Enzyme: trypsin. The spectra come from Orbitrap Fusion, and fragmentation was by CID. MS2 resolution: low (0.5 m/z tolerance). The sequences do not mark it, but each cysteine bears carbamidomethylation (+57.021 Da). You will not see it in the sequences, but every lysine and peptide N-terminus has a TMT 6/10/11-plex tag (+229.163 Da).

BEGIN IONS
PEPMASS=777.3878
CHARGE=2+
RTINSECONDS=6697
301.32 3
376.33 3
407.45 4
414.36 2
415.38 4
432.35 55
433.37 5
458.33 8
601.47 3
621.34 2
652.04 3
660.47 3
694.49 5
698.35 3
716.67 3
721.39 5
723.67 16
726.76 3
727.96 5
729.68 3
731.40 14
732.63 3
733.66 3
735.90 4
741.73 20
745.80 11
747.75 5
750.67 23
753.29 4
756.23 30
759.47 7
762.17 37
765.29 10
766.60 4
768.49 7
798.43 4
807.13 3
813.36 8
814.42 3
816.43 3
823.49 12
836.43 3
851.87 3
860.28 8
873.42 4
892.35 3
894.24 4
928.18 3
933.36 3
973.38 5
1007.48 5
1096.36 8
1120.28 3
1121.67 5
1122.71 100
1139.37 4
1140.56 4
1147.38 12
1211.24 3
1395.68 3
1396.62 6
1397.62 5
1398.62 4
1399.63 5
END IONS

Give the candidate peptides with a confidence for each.
  IDYCILDPCR, 99%

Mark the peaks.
{"y3": 432.35, "y3 M+1": 433.37, "b2": 458.33, "b3": 621.34, "y5": 660.47, "a4": 753.29, "precursor-H2O 2+": 768.49, "y7": 933.36, "b6": 1007.48, "y8": 1096.36, "b7": 1122.71}

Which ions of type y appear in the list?
y3, y5, y7 and y8.

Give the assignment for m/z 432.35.
m/z 432.35 is identified as y3, representing the last 3 residues (PCR), charge 1+.

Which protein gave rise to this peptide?
Delta and Notch-like epidermal growth factor-related receptor (DNER, Q8NFT8), residues 393 to 402.

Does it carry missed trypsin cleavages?
No site was missed.